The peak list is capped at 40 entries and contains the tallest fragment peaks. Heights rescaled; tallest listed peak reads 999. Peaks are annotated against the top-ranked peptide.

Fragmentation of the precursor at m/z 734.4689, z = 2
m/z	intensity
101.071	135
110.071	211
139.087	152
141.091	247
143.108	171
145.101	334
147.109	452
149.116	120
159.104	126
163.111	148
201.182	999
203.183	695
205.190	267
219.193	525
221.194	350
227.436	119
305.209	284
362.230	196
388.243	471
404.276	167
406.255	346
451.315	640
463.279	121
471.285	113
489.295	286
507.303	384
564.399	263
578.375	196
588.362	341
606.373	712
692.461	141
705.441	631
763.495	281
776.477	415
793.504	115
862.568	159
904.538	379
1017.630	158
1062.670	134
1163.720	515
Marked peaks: y1 451.315, y2 564.399, y3 692.461, y4 763.495, y5 862.568, y7 1062.670, b1 406.255, b2 507.303, b3 606.373, b4 705.441, b5 776.477, b6 904.538, b7 1017.630, b2-H2O 489.295, b3-H2O 588.362, a3 578.375, immonium Q 101.071, tag ion 305.209
Peptide call: (+304.21)-TTVVAQLK(+304.21), probability 99%
PTMs: an iTRAQ 8-plex tag on the N-terminus and an iTRAQ 8-plex tag on K8
Elemental formula: C52[13C]14H118N16[15N]2O18
Precursor mass error: -3.4 ppm
Backbone bonds with an ion: 7 of 7
From protein: Eukaryotic translation initiation factor 3 subunit E (EIF3E, A0A8C2R2N2)
Location: 75-82
Species: Capra hircus

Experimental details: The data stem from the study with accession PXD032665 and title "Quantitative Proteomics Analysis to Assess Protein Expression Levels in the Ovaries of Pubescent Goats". Species: Capra hircus. Conditions of this sample: strain: Anhui white goat; material: ovary; itraq mix: prepubertal and pubertal ovaries. Protein cleavage by trypsin. The instrument in this experiment was Q Exactive HF.